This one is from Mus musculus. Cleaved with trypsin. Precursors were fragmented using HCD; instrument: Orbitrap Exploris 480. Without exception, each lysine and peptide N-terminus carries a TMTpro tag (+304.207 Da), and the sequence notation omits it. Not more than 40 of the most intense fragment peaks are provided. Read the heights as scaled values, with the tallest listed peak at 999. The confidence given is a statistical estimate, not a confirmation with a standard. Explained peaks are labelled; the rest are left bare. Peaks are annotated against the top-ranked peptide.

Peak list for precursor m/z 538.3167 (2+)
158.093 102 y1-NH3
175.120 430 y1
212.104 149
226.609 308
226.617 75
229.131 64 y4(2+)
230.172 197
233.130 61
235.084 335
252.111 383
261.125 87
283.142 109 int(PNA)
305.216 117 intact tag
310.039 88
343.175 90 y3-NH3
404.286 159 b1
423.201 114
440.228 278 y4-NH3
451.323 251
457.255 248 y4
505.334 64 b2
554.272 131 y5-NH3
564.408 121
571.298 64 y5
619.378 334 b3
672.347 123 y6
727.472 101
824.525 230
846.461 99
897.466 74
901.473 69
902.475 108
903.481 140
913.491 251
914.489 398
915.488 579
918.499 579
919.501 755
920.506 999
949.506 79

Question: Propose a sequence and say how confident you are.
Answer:
- VTNPNAR	0.95